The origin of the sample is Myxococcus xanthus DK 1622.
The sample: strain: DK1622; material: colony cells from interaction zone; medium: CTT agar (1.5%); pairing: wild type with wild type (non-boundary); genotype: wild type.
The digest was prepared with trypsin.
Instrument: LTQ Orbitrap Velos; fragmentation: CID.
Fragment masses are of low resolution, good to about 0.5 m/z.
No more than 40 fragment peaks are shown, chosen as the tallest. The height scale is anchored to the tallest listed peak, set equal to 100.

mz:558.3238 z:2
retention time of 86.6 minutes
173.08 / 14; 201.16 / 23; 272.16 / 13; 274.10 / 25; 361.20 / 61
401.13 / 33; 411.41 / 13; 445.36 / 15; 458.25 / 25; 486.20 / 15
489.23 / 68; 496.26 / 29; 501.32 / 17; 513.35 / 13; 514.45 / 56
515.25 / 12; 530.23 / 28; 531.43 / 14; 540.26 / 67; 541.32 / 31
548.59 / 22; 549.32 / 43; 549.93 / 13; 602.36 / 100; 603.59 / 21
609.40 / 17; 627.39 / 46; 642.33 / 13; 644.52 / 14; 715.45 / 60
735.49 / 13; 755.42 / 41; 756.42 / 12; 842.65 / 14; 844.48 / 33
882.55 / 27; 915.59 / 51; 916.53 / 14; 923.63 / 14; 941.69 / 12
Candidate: SLAEILQSVR (confidence 0.50); alternatively SIAEILQSVR (confidence 0.50)
These differ only by I and L, which have the same mass.
Precursor neutral mass: 1114.633 Da
Fragment ions (top candidate):
- 602.36: y5
- 489.23: y4
- 361.20: y3
- 715.45: y6
- 915.59: y8
- 627.39: b6
- 549.32: p-H2O(2+)
- 755.42: b7
- 844.48: y7
- 401.13: b4
- 496.26: b5-H2O
- 274.10: y2
- 458.25: y8(2+)
- 201.16: b2
- 609.40: b6-H2O
- 173.08: a2
- 916.53: y8+i
- 272.16: b3
- 756.42: b7+i